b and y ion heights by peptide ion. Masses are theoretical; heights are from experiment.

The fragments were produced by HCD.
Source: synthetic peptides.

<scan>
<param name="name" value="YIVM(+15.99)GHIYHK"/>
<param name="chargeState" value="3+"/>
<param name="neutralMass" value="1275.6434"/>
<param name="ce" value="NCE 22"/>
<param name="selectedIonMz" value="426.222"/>
<productMz>147.113 277.155 284.172 377.703 447.235 451.221 500.755 557.297 560.319 717.339 754.399 901.435</productMz>
<i>4 11 2 1 3 9 100 25 2 1 6 2</i>
<ann>"y1" "b2" "y2" "y6^2" "y3" "y7^2" "y8^2" "y9^2" "y4" "b6" "y6" "y7"</ann>
</scan>

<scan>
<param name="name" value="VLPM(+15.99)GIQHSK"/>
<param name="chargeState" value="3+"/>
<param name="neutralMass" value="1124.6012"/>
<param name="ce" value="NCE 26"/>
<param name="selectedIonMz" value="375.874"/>
<productMz>147.113 213.160 234.145 335.188 371.204 408.705 457.232 499.262 513.774 514.269 612.346 669.368 816.403</productMz>
<i>4 15 9 2 5 6 100 3 3 2 1 20 10</i>
<ann>"y1" "b2" "y2" "y6^2" "y3" "y7^2" "y8^2" "y4" "y9^2" "b5" "y5" "y6" "y7"</ann>
</scan>

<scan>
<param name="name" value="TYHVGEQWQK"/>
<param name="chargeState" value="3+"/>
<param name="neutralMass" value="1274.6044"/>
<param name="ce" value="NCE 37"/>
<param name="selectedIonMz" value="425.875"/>
<productMz>147.113 275.171 402.177 461.251 501.246 506.254 558.267 589.309 687.310 718.352 775.373 815.368 874.442</productMz>
<i>34 20 100 24 11 8 15 4 10 3 10 3 8</i>
<ann>"y1" "y2" "b3" "y3" "b4" "y8^2" "b5" "y4" "b6" "y5" "y6" "b7" "y7"</ann>
</scan>

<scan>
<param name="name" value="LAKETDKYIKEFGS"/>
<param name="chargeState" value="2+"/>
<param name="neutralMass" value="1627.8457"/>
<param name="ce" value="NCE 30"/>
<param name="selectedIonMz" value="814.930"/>
<productMz>163.071 185.128 310.140 313.223 442.266 543.314 567.277 595.843 658.341 660.364 680.361 722.870 733.898 758.388 762.409 786.436 843.425 949.499 971.520 1062.583 1086.547 1187.594 1190.678 1316.637</productMz>
<i>15 15 21 16 48 11 60 13 28 55 15 81 100 35 48 28 15 26 27 38 13 35 10 26</i>
<ann>"y2" "b2" "y3" "b3" "b4" "b5" "y5" "b10^2" "b6" "b11^2" "y6" "y12^2" "b12^2" "y13^2" "b13^2" "b7" "y7" "b8" "y8" "b9" "y9" "y10" "b10" "y11"</ann>
</scan>

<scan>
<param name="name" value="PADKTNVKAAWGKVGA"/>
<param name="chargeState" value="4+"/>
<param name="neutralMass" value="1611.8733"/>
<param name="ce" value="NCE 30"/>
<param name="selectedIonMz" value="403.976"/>
<productMz>147.076 169.097 206.613 246.145 257.137 284.124 309.174 332.854 344.692 363.693 374.240 380.211 394.880 412.219 427.740 431.261 443.926 444.259 456.586 463.259 482.268 489.609 498.777 505.947 550.814 601.338 617.341 620.328 627.310 665.385 688.378 726.378 758.418 759.415 887.510</productMz>
<i>19 15 2 17 3 14 9 7 2 1 12 7 8 9 9 100 4 12 4 14 15 3 12 33 5 15 30 6 4 4 15 10 2 12 3</i>
<ann>"y2" "b2" "b4^2" "y3" "b5^2" "b3" "y6^2" "b10^3" "y7^2" "b7^2" "y4" "y8^2" "b11^3" "b4" "b8^2" "y5" "y13^3" "y9^2" "b13^3" "b9^2" "y14^3" "b14^3" "b10^2" "y15^3" "y11^2" "y12^2" "y6" "b12^2" "b6" "y13^2" "y7" "b7" "y15^2" "y8" "y9"</ann>
</scan>

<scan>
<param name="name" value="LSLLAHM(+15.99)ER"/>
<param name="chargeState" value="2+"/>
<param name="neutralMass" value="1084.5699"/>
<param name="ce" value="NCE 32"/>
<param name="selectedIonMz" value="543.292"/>
<productMz>175.119 201.123 294.632 304.162 314.207 330.150 386.692 427.292 443.234 451.197 486.750 498.329 588.256 635.388 659.293 772.377 782.423 885.461 911.466 972.493</productMz>
<i>15 45 15 7 34 24 41 6 49 19 57 1 63 3 100 52 1 16 2 10</i>
<ann>"y1" "b2" "y4^2" "y2" "b3" "y5^2" "y6^2" "b4" "y7^2" "y3" "y8^2" "b5" "y4" "b6" "y5" "y6" "b7" "y7" "b8" "y8"</ann>
</scan>

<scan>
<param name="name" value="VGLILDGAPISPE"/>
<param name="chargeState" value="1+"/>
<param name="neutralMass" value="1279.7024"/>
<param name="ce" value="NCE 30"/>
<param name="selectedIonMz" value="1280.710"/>
<productMz>157.097 245.113 270.181 332.145 383.265 496.349 542.282 611.376 613.319 668.398 739.435 836.488 898.452 949.572 1036.604</productMz>
<i>3 77 26 83 20 6 100 7 7 5 28 8 2 6 5</i>
<ann>"b2" "y2" "b3" "y3" "b4" "b5" "y5" "b6" "y6" "b7" "b8" "b9" "y9" "b10" "b11"</ann>
</scan>

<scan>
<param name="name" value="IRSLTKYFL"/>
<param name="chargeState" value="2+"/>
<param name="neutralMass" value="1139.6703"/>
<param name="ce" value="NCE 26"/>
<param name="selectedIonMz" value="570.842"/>
<productMz>132.102 270.192 279.170 350.229 357.224 431.761 442.234 470.309 505.295 514.300 570.329 671.376 699.451 862.515 871.492 1009.583 1027.594</productMz>
<i>3 4 56 2 1 32 8 7 100 39 26 1 59 57 3 3 2</i>
<ann>"y1" "b2" "y2" "b6^2" "b3" "b7^2" "y3" "b4" "b8^2" "y8^2" "y4" "y5" "b6" "b7" "y7" "b8" "y8"</ann>
</scan>

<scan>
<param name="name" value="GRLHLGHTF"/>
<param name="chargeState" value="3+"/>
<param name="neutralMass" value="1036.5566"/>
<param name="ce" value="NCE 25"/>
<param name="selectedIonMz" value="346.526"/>
<productMz>166.086 214.130 232.640 267.134 287.653 289.182 317.693 327.214 356.182 386.222 404.193 412.724 436.746 461.214 464.273 574.298 577.357 634.378 771.437</productMz>
<i>79 16 52 45 9 4 6 9 5 100 8 4 63 23 93 24 29 87 4</i>
<ann>"y1" "b2" "b4^2" "y2" "y5^2" "b5^2" "b6^2" "b3" "y6^2" "b7^2" "y3" "y7^2" "b8^2" "y4" "b4" "y5" "b5" "b6" "b7"</ann>
</scan>

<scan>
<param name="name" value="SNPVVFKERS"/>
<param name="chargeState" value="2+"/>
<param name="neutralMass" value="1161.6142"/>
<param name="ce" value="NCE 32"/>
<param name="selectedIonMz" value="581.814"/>
<productMz>106.050 202.082 262.151 299.135 333.682 383.216 391.194 398.203 432.751 481.277 497.272 519.289 529.293 538.298 666.357 765.425 864.494 961.547</productMz>
<i>3 14 5 7 2 10 8 6 6 100 2 15 4 2 54 69 24 60</i>
<ann>"y1" "b2" "y2" "b3" "y5^2" "y6^2" "y3" "b4" "y7^2" "y8^2" "b5" "y4" "b9^2" "y9^2" "y5" "y6" "y7" "y8"</ann>
</scan>

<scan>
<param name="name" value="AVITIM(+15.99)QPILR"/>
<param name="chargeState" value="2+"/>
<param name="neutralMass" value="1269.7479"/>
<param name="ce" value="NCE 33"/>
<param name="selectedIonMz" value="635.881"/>
<productMz>171.113 175.119 284.197 288.203 385.245 401.287 443.763 494.286 498.340 550.828 600.363 626.398 645.364 773.434 886.518 987.566 1100.650</productMz>
<i>56 20 18 9 21 3 18 9 59 11 2 48 2 100 52 99 28</i>
<ann>"b2" "y1" "b3" "y2" "b4" "y3" "y7^2" "y8^2" "y4" "y9^2" "y10^2" "y5" "b6" "y6" "y7" "y8" "y9"</ann>
</scan>

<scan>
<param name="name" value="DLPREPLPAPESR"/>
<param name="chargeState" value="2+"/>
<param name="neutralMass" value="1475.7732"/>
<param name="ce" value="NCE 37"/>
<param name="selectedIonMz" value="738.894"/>
<productMz>175.119 229.118 262.151 328.672 459.756 482.272 488.246 559.283 576.312 611.315 624.838 656.336 681.380 769.420 821.452 866.473 989.541 995.516 1215.637</productMz>
<i>19 2 48 1 1 7 8 3 6 7 22 24 100 3 9 35 9 10 6</i>
<ann>"y1" "b2" "y2" "y6^2" "b8^2" "b4" "y4" "y5" "y10^2" "b5" "y11^2" "y6" "y12^2" "y7" "b7" "y8" "b9" "y9" "b11"</ann>
</scan>

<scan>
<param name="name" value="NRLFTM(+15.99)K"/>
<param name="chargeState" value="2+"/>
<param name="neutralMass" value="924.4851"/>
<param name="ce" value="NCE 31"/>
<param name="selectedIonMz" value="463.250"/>
<productMz>147.113 271.151 294.148 316.679 384.235 390.197 395.196 531.304 542.264 632.352 655.348 779.387</productMz>
<i>85 29 32 7 26 6 17 70 5 100 7 33</i>
<ann>"y1" "b2" "y2" "b5^2" "b3" "b6^2" "y3" "b4" "y4" "b5" "y5" "b6"</ann>
</scan>

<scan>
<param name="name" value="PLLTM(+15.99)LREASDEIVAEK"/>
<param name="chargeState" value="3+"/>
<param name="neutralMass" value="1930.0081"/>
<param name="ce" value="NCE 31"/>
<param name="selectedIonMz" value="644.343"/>
<productMz>147.113 211.144 276.155 324.228 347.193 446.261 559.345 622.321 680.359 686.842 688.388 743.385 753.877 804.401 860.943 890.447 917.485 1372.678</productMz>
<i>18 43 10 5 22 13 3 6 1 32 6 10 5 33 100 4 50 2</i>
<ann>"y1" "b2" "y2" "b3" "y3" "y4" "y5" "b11^2" "y12^2" "b12^2" "y6" "b13^2" "y13^2" "y14^2" "y15^2" "y8" "y16^2" "b12"</ann>
</scan>